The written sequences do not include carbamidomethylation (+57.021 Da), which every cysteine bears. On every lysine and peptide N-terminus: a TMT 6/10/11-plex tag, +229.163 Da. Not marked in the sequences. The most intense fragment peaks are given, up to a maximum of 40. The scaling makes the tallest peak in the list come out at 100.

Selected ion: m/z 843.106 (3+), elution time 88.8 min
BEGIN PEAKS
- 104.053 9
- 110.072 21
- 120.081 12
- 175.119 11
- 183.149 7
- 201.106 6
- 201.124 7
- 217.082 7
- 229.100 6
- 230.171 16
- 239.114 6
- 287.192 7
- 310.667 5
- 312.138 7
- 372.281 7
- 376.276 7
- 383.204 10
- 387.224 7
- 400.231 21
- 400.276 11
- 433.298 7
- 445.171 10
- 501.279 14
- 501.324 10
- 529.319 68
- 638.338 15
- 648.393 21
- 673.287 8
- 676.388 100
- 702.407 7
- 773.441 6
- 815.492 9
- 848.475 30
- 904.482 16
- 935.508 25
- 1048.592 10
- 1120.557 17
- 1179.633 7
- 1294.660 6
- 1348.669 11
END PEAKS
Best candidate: GLEFPMTDLDMLSPIHTPQR
Confidence: 0.99
Lower-ranked matches: none
PTMs: only the fixed ones
Theoretical neutral mass: 2526.2814 Da
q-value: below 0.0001
Protein: Target of Myb1 membrane trafficking protein (Tom1, O88746)
Protein's organism: Mus musculus
Neutral mass: 2526.296 Da
What each peak is: 676.39 [b4], 529.32 [b3], 848.48 [y7], 935.51 [y8], 400.23 [y3], 110.07 [Imm-H], 648.39 [a4], 1120.56 [b8], 230.17 [whole tag], 904.48 [b6], 638.34 [y5], 501.28 [y4], 120.08 [Imm-F], 1348.67 [b10], 175.12 [y1], 400.28 [b2], 1048.59 [y9], 501.32 [a3], 383.20 [y3-NH3], 104.05 [Imm-M], 673.29 [int. PMTDLD], 372.28 [a2], 1179.63 [y10], 217.08 [int. TD], 287.19 [b1], 201.12 [int. LS], 239.11 [int. HT], 229.10 [int. PM], 773.44 [b5], 1294.66 [y11], 201.11 [int. PM-CO], 310.67 [y5-H2O^2]

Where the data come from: Species of origin: Mus musculus. Sample conditions: material: skeletal muscle. Digest: trypsin. Acquisition was done on Q Exactive HF.